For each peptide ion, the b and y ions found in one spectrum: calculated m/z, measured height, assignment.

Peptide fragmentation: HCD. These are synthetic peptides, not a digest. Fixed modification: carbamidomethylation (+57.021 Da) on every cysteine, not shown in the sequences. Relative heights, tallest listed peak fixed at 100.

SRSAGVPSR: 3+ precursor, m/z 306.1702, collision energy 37
175.119|84 [y1]; 180.106|21 [y3 2+]; 244.140|17 [b2]; 262.151|68 [y2]; 331.172|11 [b3]; 359.204|74 [y3]
402.210|8 [b4]; 459.231|100 [b5]

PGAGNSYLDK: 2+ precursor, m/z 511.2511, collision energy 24
147.113|29 [y1]; 155.081|35 [b2]; 226.119|24 [b3]; 262.140|31 [y2]; 283.140|6 [b4]; 375.224|11 [y3]
397.183|7 [b5]; 434.214|1 [y8 2+]; 462.725|1 [y9 2+]; 484.215|5 [b6]; 538.287|8 [y4]; 625.319|11 [y5]
647.278|7 [b7]; 739.362|7 [y6]; 760.362|10 [b8]; 796.384|29 [y7]; 867.421|45 [y8]; 875.389|34 [b9]
924.442|100 [y9]

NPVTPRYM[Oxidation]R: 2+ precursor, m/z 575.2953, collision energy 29
175.119|100 [y1]; 212.103|47 [b2]; 311.171|75 [b3]; 412.219|16 [b4]; 518.274|48 [y8 2+]; 738.372|14 [y5]
839.419|16 [y6]; 975.472|19 [b8]

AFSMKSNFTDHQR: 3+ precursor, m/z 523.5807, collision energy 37
175.119|100 [y1]; 219.113|30 [b2]; 303.178|25 [y2]; 440.236|59 [y3]; 502.731|15 [y8 2+]; 555.263|35 [y4]
566.778|26 [y9 2+]; 656.311|43 [y5]; 675.815|20 [y11 2+]; 803.379|17 [y6]; 917.422|27 [y7]; 1004.454|51 [y8]

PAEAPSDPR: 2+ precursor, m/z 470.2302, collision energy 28
169.097|16 [b2]; 175.119|5 [y1]; 272.172|100 [y2]; 298.140|12 [b3]; 369.177|21 [b4]; 571.283|12 [y5]
642.321|6 [y6]; 668.289|26 [b7]; 771.363|11 [y7]; 842.400|7 [y8]

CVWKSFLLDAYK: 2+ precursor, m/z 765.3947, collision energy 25
147.113|30 [y1]; 260.106|72 [b2]; 310.176|30 [y2]; 381.213|34 [y3]; 446.186|37 [b3]; 496.240|22 [y4]
542.805|3 [y9 2+]; 574.281|9 [b4]; 575.292|22 [b9 2+]; 609.324|15 [y5]; 610.810|13 [b10 2+]; 635.845|47 [y10 2+]
661.313|10 [b5]; 685.379|7 [y11 2+]; 722.408|10 [y6]; 808.381|7 [b6]; 869.477|19 [y7]; 921.465|10 [b7]
956.509|100 [y8]; 1034.549|11 [b8]; 1084.604|38 [y9]; 1149.576|21 [b9]; 1220.613|18 [b10]; 1270.683|64 [y10]
1383.677|11 [b11]

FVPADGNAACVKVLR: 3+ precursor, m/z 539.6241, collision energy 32
175.119|10 [y1]; 247.144|16 [b2]; 258.187|1 [y4 2+]; 288.203|7 [y2]; 307.721|1 [y5 2+]; 344.197|1 [b3]
387.271|13 [y3]; 387.736|4 [y6 2+]; 423.255|5 [y7 2+]; 458.773|7 [y8 2+]; 515.366|16 [y4]; 515.795|6 [y9 2+]
544.306|33 [y10 2+]; 601.819|75 [y11 2+]; 614.435|11 [y5]; 637.338|73 [y12 2+]; 665.335|1 [b13 2+]; 685.864|100 [y13 2+]
735.398|1 [y14 2+]; 774.465|22 [y6]; 845.503|21 [y7]; 916.540|11 [y8]; 1030.583|3 [y9]; 1087.604|5 [y10]
1202.631|8 [y11]; 1273.668|4 [y12]

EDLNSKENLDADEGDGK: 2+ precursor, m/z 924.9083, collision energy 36
147.113|10 [y1]; 204.134|100 [y2]; 245.077|45 [b2]; 319.161|19 [y3]; 358.161|10 [b3]; 376.183|34 [y4]
472.204|9 [b4]; 505.225|45 [y5]; 620.252|29 [y6]; 645.794|9 [y12 2+]; 691.289|48 [y7]; 806.316|44 [y8]
919.400|11 [y9]; 1033.443|42 [y10]; 1162.486|34 [y11]; 1290.581|10 [y12]

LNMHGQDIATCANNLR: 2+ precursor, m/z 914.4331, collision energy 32
175.119|14 [y1]; 228.134|28 [b2]; 288.203|5 [y2]; 359.175|3 [b3]; 402.246|4 [y3]; 496.234|20 [b4]
516.289|5 [y4]; 553.255|11 [b5]; 587.326|9 [y5]; 681.314|13 [b6]; 735.349|73 [y13 2+]; 747.357|15 [y6]
796.341|25 [b7]; 800.870|19 [y14 2+]; 848.404|30 [y7]; 857.891|15 [y15 2+]; 909.425|15 [b8]; 919.441|50 [y8]
980.462|9 [b9]; 1032.526|36 [y9]; 1147.552|37 [y10]; 1275.611|24 [y11]; 1332.632|100 [y12]; 1426.620|3 [b13]
1469.691|13 [y13]